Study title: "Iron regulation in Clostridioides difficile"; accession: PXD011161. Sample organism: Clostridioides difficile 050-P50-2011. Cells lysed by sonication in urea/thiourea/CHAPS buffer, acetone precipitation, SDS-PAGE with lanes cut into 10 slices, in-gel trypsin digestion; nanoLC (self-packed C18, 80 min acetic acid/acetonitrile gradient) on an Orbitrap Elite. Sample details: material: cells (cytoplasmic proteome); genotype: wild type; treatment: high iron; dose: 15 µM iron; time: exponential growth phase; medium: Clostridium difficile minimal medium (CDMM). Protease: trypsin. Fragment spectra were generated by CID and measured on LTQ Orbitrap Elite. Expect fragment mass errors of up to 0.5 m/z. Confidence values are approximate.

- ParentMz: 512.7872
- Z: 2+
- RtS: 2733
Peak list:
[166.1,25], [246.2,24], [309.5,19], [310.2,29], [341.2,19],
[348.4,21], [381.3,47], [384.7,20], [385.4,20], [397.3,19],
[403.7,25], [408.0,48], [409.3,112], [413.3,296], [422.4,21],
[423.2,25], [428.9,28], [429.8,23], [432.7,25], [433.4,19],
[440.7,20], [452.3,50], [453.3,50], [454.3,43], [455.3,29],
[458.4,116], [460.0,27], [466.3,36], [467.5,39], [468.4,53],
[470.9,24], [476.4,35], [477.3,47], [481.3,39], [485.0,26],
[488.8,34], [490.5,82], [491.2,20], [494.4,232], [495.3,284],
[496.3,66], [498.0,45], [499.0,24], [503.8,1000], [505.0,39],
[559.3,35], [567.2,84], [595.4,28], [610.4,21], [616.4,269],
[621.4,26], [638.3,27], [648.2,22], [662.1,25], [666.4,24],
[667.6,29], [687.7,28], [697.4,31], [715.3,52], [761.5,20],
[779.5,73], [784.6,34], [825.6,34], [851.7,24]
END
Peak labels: 246.2 is y2 | 310.2 is b3 | 381.3 is a4 | 409.3 is b4 | 458.4 is y4 | 466.3 is b5 | 503.8 is parent-H2O++ | 559.3 is y5 | 616.4 is y6 | 697.4 is y7-H2O | 761.5 is b8-H2O | 779.5 is b8
Rank 1: [Gln->pyro-Glu]-QVVVGTPDVK - 99%
Calculated monoisotopic mass: 1023.5601 Da
Precursor mass error: -0.2 ppm
Explained intensity: 43%
Bond coverage: 5 of 9
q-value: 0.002
Precursor neutral mass: 1023.560 Da
Order not fixed by the main ion series: Q1-V3, P7-D8, V9-K10